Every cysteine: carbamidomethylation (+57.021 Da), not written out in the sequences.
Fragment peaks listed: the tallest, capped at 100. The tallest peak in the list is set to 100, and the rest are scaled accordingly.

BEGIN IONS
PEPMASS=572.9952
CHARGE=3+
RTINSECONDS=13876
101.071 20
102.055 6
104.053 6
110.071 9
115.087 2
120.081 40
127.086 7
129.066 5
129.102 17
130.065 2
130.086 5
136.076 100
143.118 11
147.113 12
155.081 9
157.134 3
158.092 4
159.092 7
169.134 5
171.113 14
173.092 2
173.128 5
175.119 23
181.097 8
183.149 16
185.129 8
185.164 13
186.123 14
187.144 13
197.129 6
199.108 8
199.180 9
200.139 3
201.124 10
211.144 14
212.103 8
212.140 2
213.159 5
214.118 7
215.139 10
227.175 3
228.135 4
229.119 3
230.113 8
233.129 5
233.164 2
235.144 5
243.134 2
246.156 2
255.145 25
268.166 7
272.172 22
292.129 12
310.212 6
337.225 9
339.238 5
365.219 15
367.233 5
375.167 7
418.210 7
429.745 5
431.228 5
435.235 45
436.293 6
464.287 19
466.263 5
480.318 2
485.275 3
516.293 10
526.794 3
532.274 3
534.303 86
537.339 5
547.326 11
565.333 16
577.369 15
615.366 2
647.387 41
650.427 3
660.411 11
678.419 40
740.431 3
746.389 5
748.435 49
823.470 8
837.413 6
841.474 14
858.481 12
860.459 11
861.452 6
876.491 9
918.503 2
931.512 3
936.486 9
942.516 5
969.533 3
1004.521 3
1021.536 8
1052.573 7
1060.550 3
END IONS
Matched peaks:
Imm-Y 136.076
y4 534.303
y6 748.435
y3 435.235
y5 647.387
b7 678.419
y2-NH3 255.145
y1 175.119
y2 272.172
Imm-Q 101.071
int PGPIV 464.287
b6 565.333
int PI-CO 183.149
int PGPI 365.219
int PGPIVI 577.369
b8 841.474
a2 171.113
int PI 211.144
int IV-CO 185.164
int TL-CO 187.144
int YQ 292.129
y7-H2O 858.481
b7-H2O 660.411
b6-H2O 547.326
int TL 215.139
y4-H2O 516.293
y7 876.491
int PG 155.081
b2 199.108
b2-H2O 181.097
int QT 230.113
b8-H2O 823.470
int QT-H2O 212.103
y3-NH3 418.210
int GPI 268.166
b10-H2O 1052.573
int PG-CO 127.086
int TL-H2O 197.129
int PIV 310.212
a6 537.339
b5 466.263
y7-H2O²⁺ 429.745
int GPIV 367.233
int IV 213.159
y1-NH3 158.092
a3 228.135
b9 969.533
a7 650.427
Interpretation: TPGPIVIYQTLVYPR, very high
Modified residues: none | Calculated monoisotopic mass: 1715.9610 Da | Mass error: +1.6 ppm | Share of listed intensity explained: 72% | Cleavages seen: 11 of 14 | Protein match: Tripartite motif-containing protein 42 (TRIM42, Q8IWZ5) | Observed mass: 1715.964 Da | Residues the ladder does not order: T1-P2, G3-I5

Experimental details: Species of origin: Homo sapiens. Recorded for this sample: material: ejaculated spermatozoa. The digestion used trypsin. MS/MS fragmentation: HCD.